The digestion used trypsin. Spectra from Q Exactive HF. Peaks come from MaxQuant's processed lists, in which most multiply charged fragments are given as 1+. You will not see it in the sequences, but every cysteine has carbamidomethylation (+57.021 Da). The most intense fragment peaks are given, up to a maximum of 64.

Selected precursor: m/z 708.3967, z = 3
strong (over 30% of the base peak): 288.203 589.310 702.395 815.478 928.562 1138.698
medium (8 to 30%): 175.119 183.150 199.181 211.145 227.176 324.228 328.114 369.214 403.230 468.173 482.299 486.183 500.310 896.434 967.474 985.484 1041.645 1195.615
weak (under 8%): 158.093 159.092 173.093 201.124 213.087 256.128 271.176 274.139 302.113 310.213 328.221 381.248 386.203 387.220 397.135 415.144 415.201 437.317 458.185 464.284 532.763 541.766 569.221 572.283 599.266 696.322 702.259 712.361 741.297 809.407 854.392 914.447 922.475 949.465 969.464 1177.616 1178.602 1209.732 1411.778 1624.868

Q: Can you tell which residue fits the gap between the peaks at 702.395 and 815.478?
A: The observed gap, 113.083, agrees with the residue mass of leucine or isoleucine (L/I), 113.084.

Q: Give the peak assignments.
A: y1-NH3 = 158.093 | imm. W = 159.092 | int. TA = 173.093 | y1 = 175.119 | int. PL-CO = 183.150 | a2 = 199.181 | int. PL = 211.145 | int. PD = 213.087 | b2 = 227.176 | int. SAP = 256.128 | y2-NH3 = 271.176 | int. TAT = 274.139 | y2 = 288.203 | int. WD = 302.113 | b3-H2O = 310.213 | int. PLI = 324.228 | int. PDD = 328.114 | b3 = 328.221 | int. SAPL = 369.214 | b4-H2O = 381.248 | y3-NH3 = 386.203 | y3 = 403.230 | int. PDDS = 415.144 | int. LWD = 415.201 | b5-H2O = 482.299 | int. PDDSA = 486.183 | b5 = 500.310 | y4-NH3 = 572.283 | y4 = 589.310 | y5 = 702.395 | b8-H2O = 809.407 | y6 = 815.478 | b9-H2O = 896.434 | b9 = 914.447 | y7 = 928.562 | b10-H2O = 967.474 | b10 = 985.484 | y8 = 1041.645 | y9 = 1138.698 | b12-H2O = 1177.616 | b12 = 1195.615 | y10 = 1209.732

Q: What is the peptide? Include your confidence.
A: LLTATPDDSAPLILLWDLR
Probability: 0.99

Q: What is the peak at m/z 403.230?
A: m/z 403.230 is assigned as y3, that is, the last 3 residues (DLR), charge 1+.

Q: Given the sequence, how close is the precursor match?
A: The computed m/z is 708.3964; the error is therefore +0.4 ppm.